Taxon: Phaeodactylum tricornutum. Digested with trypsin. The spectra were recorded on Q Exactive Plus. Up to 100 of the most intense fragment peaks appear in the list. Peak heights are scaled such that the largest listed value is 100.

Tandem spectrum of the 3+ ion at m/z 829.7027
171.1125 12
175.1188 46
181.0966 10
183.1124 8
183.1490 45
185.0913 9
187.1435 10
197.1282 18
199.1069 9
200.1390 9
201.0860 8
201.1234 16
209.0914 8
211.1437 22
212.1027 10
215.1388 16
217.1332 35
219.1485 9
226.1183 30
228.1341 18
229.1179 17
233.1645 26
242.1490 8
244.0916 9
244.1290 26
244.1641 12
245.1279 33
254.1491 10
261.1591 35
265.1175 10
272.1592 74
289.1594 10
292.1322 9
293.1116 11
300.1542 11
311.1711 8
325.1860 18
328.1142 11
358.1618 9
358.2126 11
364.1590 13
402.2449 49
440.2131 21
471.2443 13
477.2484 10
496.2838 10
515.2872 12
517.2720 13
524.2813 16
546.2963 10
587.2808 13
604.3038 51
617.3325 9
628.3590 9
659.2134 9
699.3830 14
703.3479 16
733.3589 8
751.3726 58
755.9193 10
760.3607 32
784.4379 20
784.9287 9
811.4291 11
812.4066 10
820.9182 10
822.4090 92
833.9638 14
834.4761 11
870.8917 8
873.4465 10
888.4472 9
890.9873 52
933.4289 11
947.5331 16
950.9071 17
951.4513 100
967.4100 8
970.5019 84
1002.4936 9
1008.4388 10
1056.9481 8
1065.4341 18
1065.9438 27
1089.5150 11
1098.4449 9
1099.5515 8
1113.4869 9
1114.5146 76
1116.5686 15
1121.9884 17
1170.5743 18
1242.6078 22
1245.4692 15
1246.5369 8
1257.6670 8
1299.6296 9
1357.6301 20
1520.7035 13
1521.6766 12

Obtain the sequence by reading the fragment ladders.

The precursor at m/z 829.7027 with charge 3+ has a neutral mass of 2486.086 Da.

y series, read from the C-terminus, starting from water plus a proton (19.018):
y1 175.1188: +156.1010 = R
y2 289.1594: +114.0406 = N
y3 402.2449: +113.0855 = L/I
y4 517.2720: +115.0271 = D
y5 604.3038: +87.0318 = S
y6 751.3726: +147.0688 = F
y7 822.4090: +71.0364 = A
y8 951.4513: +129.0423 = E
y9 1114.5146: +163.0633 = Y
y10 1242.6078: +128.0932 = K
y11 1357.6301: +115.0223 = D
y12 1520.7035: +163.0734 = Y
What is left from the last y ion to MH+: 966.39 = a stretch that the mass alone does not identify

b-ion series, N-terminus onward, starting at 1.007 (a proton):
b2 245.1279: +244.1206 = possibly F + P, or L/I + M (order not shown)
b3 358.2126: +113.0847 = L/I
b5 587.2808: +229.0682 = possibly D + N (order not shown)

Between the cleavages of b 587.2808 and y 1520.7035, by the precursor mass: 380.12 = a stretch that the mass alone does not identify

So far the sequence reads (244.1206 Da)L(229.0682 Da)(380.12 Da)YDKYEAFSDLNR, with masses in place of the unread parts. Leu and Ile weigh the same, so both are written L.

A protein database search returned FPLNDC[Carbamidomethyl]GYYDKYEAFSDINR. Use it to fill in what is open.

Gap 244.1206 -> FP (244.121)
Gap 229.0682 -> ND (229.070)
Gap 380.12 -> C[Carbamidomethyl]GY (380.115)
Whole peptide: calculated 2486.085 Da, measured 2486.086.

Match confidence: 99%
Interpreted peaks:
175.1188: y1
217.1332: a2
245.1279: b2
289.1594: y2
325.1860: internal PLN
358.2126: b3
402.2449: y3
440.2131: internal PLND
517.2720: y4
587.2808: b5
604.3038: y5
733.3589: y6-H2O
751.3726: y6
822.4090: y7
870.8917: y14²⁺
950.9071: y15²⁺
951.4513: y8
1114.5146: y9
1121.9884: y18²⁺
1242.6078: y10
1357.6301: y11
1520.7035: y12